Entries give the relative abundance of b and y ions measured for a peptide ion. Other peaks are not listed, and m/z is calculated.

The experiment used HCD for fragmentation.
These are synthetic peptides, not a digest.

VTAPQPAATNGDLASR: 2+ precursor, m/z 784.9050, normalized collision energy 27
	x: 201.123 height: 2 ann: b2
	x: 262.151 height: 1 ann: y2
	x: 333.188 height: 1 ann: y3
	x: 369.213 height: 2 ann: b4
	x: 446.272 height: 4 ann: y4
	x: 497.272 height: 10 ann: b5
	x: 536.773 height: 20 ann: y11(2+)
	x: 600.802 height: 2 ann: y12(2+)
	x: 618.321 height: 2 ann: y6
	x: 649.328 height: 100 ann: y13(2+)
	x: 665.362 height: 1 ann: b7
	x: 684.847 height: 35 ann: y14(2+)
	x: 732.363 height: 3 ann: y7
	x: 735.371 height: 1 ann: y15(2+)
	x: 736.399 height: 2 ann: b8
	x: 833.411 height: 10 ann: y8
	x: 904.448 height: 8 ann: y9
	x: 975.485 height: 4 ann: y10
	x: 1072.538 height: 85 ann: y11
	x: 1200.597 height: 4 ann: y12
	x: 1297.650 height: 12 ann: y13
	x: 1368.687 height: 2 ann: y14

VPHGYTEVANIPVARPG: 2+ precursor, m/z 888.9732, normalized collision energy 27
	x: 197.128 height: 3 ann: b2
	x: 334.187 height: 13 ann: b3
	x: 391.209 height: 3 ann: b4
	x: 400.230 height: 2 ann: y4
	x: 554.272 height: 5 ann: b5
	x: 596.352 height: 25 ann: y6
	x: 709.436 height: 3 ann: y7
	x: 784.362 height: 3 ann: b7
	x: 790.913 height: 100 ann: y15(2+)
	x: 802.931 height: 5 ann: b15(2+)
	x: 823.478 height: 7 ann: y8
	x: 839.439 height: 22 ann: y16(2+)
	x: 883.431 height: 5 ann: b8
	x: 894.516 height: 12 ann: y9
	x: 954.468 height: 2 ann: b9
	x: 993.584 height: 7 ann: y10
	x: 1068.511 height: 3 ann: b10
	x: 1122.627 height: 5 ann: y11
	x: 1181.595 height: 7 ann: b11
	x: 1223.674 height: 13 ann: y12
	x: 1386.738 height: 7 ann: y13
	x: 1443.759 height: 17 ann: y14
	x: 1580.818 height: 7 ann: y15

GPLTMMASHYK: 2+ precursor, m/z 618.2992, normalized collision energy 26
	x: 147.113 height: 9 ann: y1
	x: 155.081 height: 54 ann: b2
	x: 268.166 height: 32 ann: b3
	x: 310.176 height: 20 ann: y2
	x: 369.213 height: 28 ann: b4
	x: 434.196 height: 1 ann: y7(2+)
	x: 447.235 height: 10 ann: y3
	x: 484.720 height: 11 ann: y8(2+)
	x: 500.254 height: 11 ann: b5
	x: 534.267 height: 24 ann: y4
	x: 541.262 height: 7 ann: y9(2+)
	x: 545.246 height: 1 ann: b10(2+)
	x: 589.788 height: 19 ann: y10(2+)
	x: 605.304 height: 38 ann: y5
	x: 631.294 height: 6 ann: b6
	x: 702.331 height: 5 ann: b7
	x: 736.345 height: 69 ann: y6
	x: 789.363 height: 2 ann: b8
	x: 867.385 height: 73 ann: y7
	x: 926.422 height: 11 ann: b9
	x: 968.433 height: 100 ann: y8
	x: 1081.517 height: 29 ann: y9
	x: 1089.486 height: 8 ann: b10

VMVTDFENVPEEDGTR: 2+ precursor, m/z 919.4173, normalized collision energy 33
	x: 175.119 height: 7 ann: y1
	x: 231.116 height: 42 ann: b2
	x: 276.167 height: 1 ann: y2
	x: 330.185 height: 6 ann: b3
	x: 333.188 height: 29 ann: y3
	x: 431.232 height: 2 ann: b4
	x: 448.215 height: 7 ann: y4
	x: 546.259 height: 3 ann: b5
	x: 577.258 height: 8 ann: y5
	x: 706.300 height: 7 ann: y6
	x: 803.353 height: 100 ann: y7
	x: 804.363 height: 22 ann: y14(2+)
	x: 822.370 height: 2 ann: b7
	x: 902.421 height: 15 ann: y8
	x: 936.413 height: 3 ann: b8
	x: 1016.464 height: 22 ann: y9
	x: 1035.482 height: 3 ann: b9
	x: 1145.507 height: 19 ann: y10
	x: 1292.575 height: 20 ann: y11
	x: 1407.602 height: 16 ann: y12
	x: 1508.650 height: 19 ann: y13
	x: 1607.718 height: 7 ann: y14

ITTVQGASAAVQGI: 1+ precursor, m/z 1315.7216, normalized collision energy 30
	x: 316.187 height: 28 ann: b3
	x: 317.182 height: 65 ann: y3
	x: 415.255 height: 38 ann: b4
	x: 416.250 height: 29 ann: y4
	x: 543.314 height: 61 ann: b5
	x: 600.335 height: 31 ann: b6
	x: 671.372 height: 61 ann: b7
	x: 758.404 height: 33 ann: b8
	x: 829.441 height: 46 ann: b9
	x: 900.479 height: 100 ann: b10

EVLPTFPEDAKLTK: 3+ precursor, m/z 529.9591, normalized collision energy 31
	x: 147.113 height: 5 ann: y1
	x: 229.118 height: 43 ann: b2
	x: 248.160 height: 6 ann: y2
	x: 280.692 height: 13 ann: y5(2+)
	x: 338.205 height: 2 ann: y6(2+)
	x: 342.202 height: 4 ann: b3
	x: 361.245 height: 4 ann: y3
	x: 451.253 height: 56 ann: y8(2+)
	x: 489.340 height: 3 ann: y4
	x: 524.787 height: 37 ann: y9(2+)
	x: 560.377 height: 8 ann: y5
	x: 575.311 height: 9 ann: y10(2+)
	x: 623.838 height: 100 ann: y11(2+)
	x: 675.404 height: 8 ann: y6
	x: 680.380 height: 15 ann: y12(2+)
	x: 804.446 height: 7 ann: y7
	x: 901.499 height: 76 ann: y8
	x: 1048.567 height: 22 ann: y9
	x: 1149.615 height: 9 ann: y10

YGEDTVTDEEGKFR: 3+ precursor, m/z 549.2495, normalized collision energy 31
	x: 175.119 height: 11 ann: y1
	x: 221.092 height: 61 ann: b2
	x: 254.156 height: 5 ann: y4(2+)
	x: 322.187 height: 16 ann: y2
	x: 350.135 height: 13 ann: b3
	x: 383.198 height: 8 ann: y6(2+)
	x: 440.712 height: 11 ann: y7(2+)
	x: 450.282 height: 5 ann: y3
	x: 465.162 height: 8 ann: b4
	x: 491.235 height: 58 ann: y8(2+)
	x: 507.304 height: 26 ann: y4
	x: 540.770 height: 37 ann: y9(2+)
	x: 566.209 height: 3 ann: b5
	x: 591.293 height: 37 ann: y10(2+)
	x: 636.346 height: 18 ann: y5
	x: 648.807 height: 47 ann: y11(2+)
	x: 713.328 height: 29 ann: y12(2+)
	x: 741.839 height: 100 ann: y13(2+)
	x: 765.389 height: 18 ann: y6
	x: 880.416 height: 26 ann: y7
	x: 981.464 height: 61 ann: y8
	x: 1080.532 height: 11 ann: y9

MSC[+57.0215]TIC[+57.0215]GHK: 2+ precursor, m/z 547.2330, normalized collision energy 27
	x: 147.113 height: 13 ann: y1
	x: 219.080 height: 34 ann: b2
	x: 284.172 height: 8 ann: y2
	x: 341.193 height: 16 ann: y3
	x: 379.110 height: 8 ann: b3
	x: 438.197 height: 75 ann: y7(2+)
	x: 480.158 height: 7 ann: b4
	x: 481.713 height: 100 ann: y8(2+)
	x: 501.224 height: 44 ann: y4
	x: 614.308 height: 37 ann: y5
	x: 715.356 height: 75 ann: y6
	x: 875.386 height: 83 ann: y7
	x: 947.353 height: 9 ann: b8
	x: 962.418 height: 88 ann: y8

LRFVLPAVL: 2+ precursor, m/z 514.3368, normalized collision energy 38
	x: 132.102 height: 23 ann: y1
	x: 231.170 height: 16 ann: y2
	x: 270.192 height: 5 ann: b2
	x: 315.210 height: 2 ann: b5(2+)
	x: 363.737 height: 4 ann: b6(2+)
	x: 399.260 height: 3 ann: y4
	x: 417.261 height: 3 ann: b3
	x: 516.329 height: 19 ann: b4
	x: 629.413 height: 66 ann: b5
	x: 726.466 height: 6 ann: b6
	x: 797.503 height: 100 ann: b7
	x: 896.572 height: 7 ann: b8

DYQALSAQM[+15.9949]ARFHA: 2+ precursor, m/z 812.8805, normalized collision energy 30
	x: 227.114 height: 27 ann: y2
	x: 279.098 height: 3 ann: b2
	x: 374.182 height: 12 ann: y3
	x: 407.156 height: 15 ann: b3
	x: 478.193 height: 54 ann: b4
	x: 517.745 height: 7 ann: y9(2+)
	x: 530.283 height: 18 ann: y4
	x: 574.287 height: 11 ann: y10(2+)
	x: 591.277 height: 28 ann: b5
	x: 601.320 height: 19 ann: y5
	x: 678.309 height: 7 ann: b6
	x: 748.356 height: 19 ann: y6
	x: 749.346 height: 6 ann: b7
	x: 768.357 height: 16 ann: b13(2+)
	x: 876.414 height: 25 ann: y7
	x: 877.405 height: 12 ann: b8
	x: 947.452 height: 39 ann: y8
	x: 1034.484 height: 100 ann: y9
	x: 1147.568 height: 47 ann: y10
	x: 1251.579 height: 7 ann: b11
	x: 1398.647 height: 7 ann: b12

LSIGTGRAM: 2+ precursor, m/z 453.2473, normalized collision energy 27
	x: 150.058 height: 4 ann: y1
	x: 201.123 height: 23 ann: b2
	x: 353.189 height: 8 ann: y7(2+)
	x: 371.229 height: 2 ann: b4
	x: 396.705 height: 1 ann: y8(2+)
	x: 434.218 height: 9 ann: y4
	x: 535.266 height: 16 ann: y5
	x: 592.287 height: 100 ann: y6
	x: 705.371 height: 47 ann: y7
	x: 792.403 height: 33 ann: y8

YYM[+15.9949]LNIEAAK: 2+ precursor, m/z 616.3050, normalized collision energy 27
	x: 147.113 height: 7 ann: y1
	x: 218.150 height: 7 ann: y2
	x: 289.187 height: 13 ann: y3
	x: 327.134 height: 26 ann: b2
	x: 418.230 height: 14 ann: y4
	x: 453.242 height: 15 ann: y8(2+)
	x: 474.169 height: 32 ann: b3
	x: 531.314 height: 9 ann: y5
	x: 534.773 height: 38 ann: y9(2+)
	x: 587.253 height: 3 ann: b4
	x: 645.357 height: 34 ann: y6
	x: 701.296 height: 2 ann: b5
	x: 758.441 height: 68 ann: y7
	x: 814.380 height: 3 ann: b6
	x: 905.476 height: 100 ann: y8
	x: 943.423 height: 1 ann: b7
	x: 1014.460 height: 1 ann: b8
	x: 1068.539 height: 15 ann: y9

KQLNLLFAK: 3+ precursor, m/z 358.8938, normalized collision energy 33
	x: 147.113 height: 100 ann: y1
	x: 183.113 height: 18 ann: y3(2+)
	x: 218.150 height: 93 ann: y2
	x: 242.648 height: 3 ann: b4(2+)
	x: 257.161 height: 8 ann: b2
	x: 296.197 height: 5 ann: y5(2+)
	x: 353.218 height: 9 ann: y6(2+)
	x: 365.218 height: 91 ann: y3
	x: 370.245 height: 20 ann: b3
	x: 478.302 height: 22 ann: y4
	x: 484.288 height: 27 ann: b4
	x: 597.372 height: 29 ann: b5